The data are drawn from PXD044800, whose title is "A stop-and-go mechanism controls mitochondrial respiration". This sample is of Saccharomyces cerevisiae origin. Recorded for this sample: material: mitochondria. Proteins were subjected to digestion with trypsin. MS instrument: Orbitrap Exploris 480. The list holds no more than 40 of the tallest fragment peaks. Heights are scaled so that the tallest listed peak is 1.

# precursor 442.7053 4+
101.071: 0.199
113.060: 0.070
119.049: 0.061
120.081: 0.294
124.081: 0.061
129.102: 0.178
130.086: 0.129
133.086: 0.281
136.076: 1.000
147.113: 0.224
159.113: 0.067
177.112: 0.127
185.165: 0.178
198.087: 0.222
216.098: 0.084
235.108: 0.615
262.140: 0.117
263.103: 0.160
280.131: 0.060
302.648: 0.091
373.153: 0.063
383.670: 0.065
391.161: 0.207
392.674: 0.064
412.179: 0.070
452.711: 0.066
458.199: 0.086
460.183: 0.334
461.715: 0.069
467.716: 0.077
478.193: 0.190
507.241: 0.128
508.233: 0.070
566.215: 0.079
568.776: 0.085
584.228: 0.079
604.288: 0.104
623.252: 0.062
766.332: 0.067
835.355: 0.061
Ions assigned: -
Call: not identified
Measured neutral mass: 1766.792 Da